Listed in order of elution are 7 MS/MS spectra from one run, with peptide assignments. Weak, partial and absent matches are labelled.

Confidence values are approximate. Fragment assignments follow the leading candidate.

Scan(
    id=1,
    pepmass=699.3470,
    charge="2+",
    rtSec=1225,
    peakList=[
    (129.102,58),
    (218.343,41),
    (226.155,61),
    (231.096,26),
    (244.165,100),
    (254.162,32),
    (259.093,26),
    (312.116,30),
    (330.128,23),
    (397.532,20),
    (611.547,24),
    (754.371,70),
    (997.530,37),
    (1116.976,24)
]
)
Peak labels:
129.102,y1-H2O
226.155,y2-H2O
231.096,a2
244.165,y2
259.093,b2
312.116,b3-H2O
330.128,b3
754.371,b7
997.530,y9
Peptide: EEAAPKQEEAAPK (confidence 0.90)

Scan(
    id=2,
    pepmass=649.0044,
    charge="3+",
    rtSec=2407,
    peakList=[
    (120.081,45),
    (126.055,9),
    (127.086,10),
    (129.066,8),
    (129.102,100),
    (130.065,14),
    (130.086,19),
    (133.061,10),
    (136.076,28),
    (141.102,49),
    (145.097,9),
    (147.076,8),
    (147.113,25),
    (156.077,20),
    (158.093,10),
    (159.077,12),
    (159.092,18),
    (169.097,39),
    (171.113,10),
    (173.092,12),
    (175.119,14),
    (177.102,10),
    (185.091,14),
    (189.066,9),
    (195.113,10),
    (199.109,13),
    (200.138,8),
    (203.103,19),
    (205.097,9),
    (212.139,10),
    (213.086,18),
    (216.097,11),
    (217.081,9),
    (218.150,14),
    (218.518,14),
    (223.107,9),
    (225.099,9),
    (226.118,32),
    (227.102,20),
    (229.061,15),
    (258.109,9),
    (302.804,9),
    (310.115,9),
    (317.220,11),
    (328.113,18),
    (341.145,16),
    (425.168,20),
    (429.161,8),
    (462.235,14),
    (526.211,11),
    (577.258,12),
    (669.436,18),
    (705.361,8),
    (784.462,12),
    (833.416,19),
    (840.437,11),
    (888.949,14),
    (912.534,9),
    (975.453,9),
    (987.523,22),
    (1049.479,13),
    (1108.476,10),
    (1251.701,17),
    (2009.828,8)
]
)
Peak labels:
129.102,y1-H2O
130.086,y1-NH3
141.102,a2
147.113,y1
169.097,b2
328.113,internal PDD
425.168,internal PPDD
429.161,internal PDDT
526.211,internal PPDDT
669.436,y6
784.462,y7
840.437,y15++
888.949,y16++
912.534,y8
1251.701,y11
Peptide: APPPDDTPELQDARPVVK (confidence 0.90)

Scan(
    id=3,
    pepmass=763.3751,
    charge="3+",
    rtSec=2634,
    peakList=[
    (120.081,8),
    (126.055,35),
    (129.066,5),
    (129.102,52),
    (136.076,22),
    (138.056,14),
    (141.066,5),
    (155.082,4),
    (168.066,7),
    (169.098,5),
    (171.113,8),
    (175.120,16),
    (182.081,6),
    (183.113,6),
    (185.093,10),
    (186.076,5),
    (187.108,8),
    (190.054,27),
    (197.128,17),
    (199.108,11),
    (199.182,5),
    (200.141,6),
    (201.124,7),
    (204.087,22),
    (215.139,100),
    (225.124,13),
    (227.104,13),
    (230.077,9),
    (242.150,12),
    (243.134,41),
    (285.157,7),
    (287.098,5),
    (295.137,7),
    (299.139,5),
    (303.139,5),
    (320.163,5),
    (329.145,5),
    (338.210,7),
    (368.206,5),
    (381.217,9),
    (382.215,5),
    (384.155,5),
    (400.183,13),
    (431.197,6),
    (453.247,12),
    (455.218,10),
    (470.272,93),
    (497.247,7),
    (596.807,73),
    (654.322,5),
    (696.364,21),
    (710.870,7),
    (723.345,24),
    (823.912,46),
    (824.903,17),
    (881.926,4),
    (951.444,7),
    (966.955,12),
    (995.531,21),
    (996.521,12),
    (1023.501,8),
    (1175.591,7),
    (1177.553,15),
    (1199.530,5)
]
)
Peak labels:
171.113,internal LG
175.120,y1
199.108,internal PT
215.139,a2
225.124,b2-H2O
227.104,internal PE
230.077,internal ND
243.134,b2
285.157,internal LGN
287.098,internal GND
338.210,b3-H2O
368.206,internal PNR
400.183,internal LGND
453.247,y4-NH3
470.272,y4
497.247,internal PNRE
596.807,y10++
654.322,y11++
696.364,y6
710.870,y12++
723.345,internal PNREPE
823.912,y14++
966.955,y17++
1023.501,y18++
1175.591,y10-NH3
Peptide: ELLGNDPELDPNREPEPPTR (confidence 0.90)

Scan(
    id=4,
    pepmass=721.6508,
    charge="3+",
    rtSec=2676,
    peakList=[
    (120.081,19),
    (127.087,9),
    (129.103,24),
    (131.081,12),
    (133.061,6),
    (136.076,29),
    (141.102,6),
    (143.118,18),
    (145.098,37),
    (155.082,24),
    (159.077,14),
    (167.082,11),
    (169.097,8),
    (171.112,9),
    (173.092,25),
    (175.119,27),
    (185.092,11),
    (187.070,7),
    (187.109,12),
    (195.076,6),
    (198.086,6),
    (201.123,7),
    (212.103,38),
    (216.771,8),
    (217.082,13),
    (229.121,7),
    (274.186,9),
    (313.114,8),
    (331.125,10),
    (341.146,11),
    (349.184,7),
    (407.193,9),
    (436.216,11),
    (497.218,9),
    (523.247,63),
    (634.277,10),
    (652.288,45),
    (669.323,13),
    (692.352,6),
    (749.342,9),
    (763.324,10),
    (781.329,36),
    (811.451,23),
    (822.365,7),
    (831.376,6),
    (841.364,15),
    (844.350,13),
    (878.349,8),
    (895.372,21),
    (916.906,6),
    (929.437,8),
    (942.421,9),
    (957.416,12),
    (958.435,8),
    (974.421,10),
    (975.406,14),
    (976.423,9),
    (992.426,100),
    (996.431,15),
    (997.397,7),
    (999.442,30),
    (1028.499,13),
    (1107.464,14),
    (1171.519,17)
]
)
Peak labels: none made
Peptide: none found

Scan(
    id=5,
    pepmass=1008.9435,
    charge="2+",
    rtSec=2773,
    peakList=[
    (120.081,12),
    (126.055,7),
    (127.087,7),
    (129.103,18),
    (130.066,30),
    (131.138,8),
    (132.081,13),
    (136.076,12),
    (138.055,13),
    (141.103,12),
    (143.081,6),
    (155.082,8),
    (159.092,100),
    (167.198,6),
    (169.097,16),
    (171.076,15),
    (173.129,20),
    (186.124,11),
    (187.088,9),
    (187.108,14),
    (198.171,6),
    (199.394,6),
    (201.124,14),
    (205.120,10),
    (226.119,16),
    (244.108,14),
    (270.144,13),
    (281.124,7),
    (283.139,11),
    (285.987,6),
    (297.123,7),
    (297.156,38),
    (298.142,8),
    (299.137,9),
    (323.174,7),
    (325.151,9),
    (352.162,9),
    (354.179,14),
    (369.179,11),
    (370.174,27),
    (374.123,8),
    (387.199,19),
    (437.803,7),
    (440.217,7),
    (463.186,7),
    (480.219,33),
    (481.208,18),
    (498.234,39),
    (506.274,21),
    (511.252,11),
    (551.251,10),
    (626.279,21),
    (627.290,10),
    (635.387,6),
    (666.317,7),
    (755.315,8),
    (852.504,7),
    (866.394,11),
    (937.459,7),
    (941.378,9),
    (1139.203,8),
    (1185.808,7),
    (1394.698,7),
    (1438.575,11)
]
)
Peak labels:
159.092,immonium W
187.108,y2-H2O
205.120,y2
226.119,internal GPA
281.124,b4-H2O
283.139,internal GGPA
297.156,internal PAQ
298.142,internal PAE
299.137,b4
352.162,b5-H2O
354.179,internal GPAQ
369.179,internal PAEA
370.174,b5
374.123,internal DEE
440.217,internal PAEAA
480.219,b6-H2O
481.208,b6-NH3
498.234,b6
511.252,internal PAEAAA
666.317,b8
866.394,b10
Peptide: SGGPAQPAEAAADEEGWSTVS (confidence 0.90)

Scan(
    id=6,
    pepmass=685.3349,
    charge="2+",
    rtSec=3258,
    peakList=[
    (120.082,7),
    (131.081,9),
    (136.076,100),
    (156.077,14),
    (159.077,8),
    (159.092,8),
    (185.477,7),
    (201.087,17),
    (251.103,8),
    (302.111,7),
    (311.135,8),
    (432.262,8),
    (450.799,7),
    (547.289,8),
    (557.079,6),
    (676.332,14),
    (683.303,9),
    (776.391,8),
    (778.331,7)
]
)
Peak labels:
131.081,a2
136.076,immonium Y
159.077,b2
159.092,immonium W
251.103,internal YS
432.262,y3
547.289,y4
676.332,y5
Peptide: SAYSSVVEDWVK (confidence 0.85)

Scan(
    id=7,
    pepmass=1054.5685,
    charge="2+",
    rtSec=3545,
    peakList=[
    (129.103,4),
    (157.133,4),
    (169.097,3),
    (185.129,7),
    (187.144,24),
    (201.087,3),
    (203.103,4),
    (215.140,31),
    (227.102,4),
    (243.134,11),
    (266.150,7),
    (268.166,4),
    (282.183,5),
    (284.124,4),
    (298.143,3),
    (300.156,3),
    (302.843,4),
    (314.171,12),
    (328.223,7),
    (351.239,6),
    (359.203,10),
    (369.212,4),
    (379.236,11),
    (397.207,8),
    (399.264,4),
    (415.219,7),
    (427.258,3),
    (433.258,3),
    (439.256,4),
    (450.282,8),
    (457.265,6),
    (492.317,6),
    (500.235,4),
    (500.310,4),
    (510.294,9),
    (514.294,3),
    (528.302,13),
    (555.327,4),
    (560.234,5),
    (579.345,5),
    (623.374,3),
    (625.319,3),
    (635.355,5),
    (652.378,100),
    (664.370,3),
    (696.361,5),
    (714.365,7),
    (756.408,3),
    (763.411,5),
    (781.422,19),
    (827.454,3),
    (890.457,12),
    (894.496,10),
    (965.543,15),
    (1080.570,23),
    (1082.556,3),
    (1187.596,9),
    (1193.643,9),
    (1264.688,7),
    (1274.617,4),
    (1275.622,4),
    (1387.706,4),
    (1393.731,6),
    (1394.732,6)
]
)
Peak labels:
129.103,y1-H2O
157.133,a2
185.129,b2
664.370,y6
890.457,y8
1187.596,y11
1274.617,y12
1275.622,y12 M+1
1387.706,y13
Peptide: LAASPPAILSPEAPEFADALK (confidence 0.70)

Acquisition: Trypsin shaving of the conidial surface of four Aspergillus species (A. fumigatus, A. fischeri, A. oerlinghausenensis, A. lentulus) in resting and swollen (4 h germinated) conidia. The aim is to find surface proteins unique to A. fumigatus. Three biological replicates per species. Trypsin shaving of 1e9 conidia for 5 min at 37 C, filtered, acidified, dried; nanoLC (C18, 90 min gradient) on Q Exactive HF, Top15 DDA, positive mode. Recorded for this sample: material: conidial surface peptides (trypsin shaving); medium: potato dextrose agar. The digest was prepared with trypsin. Data were collected on Q Exactive HF.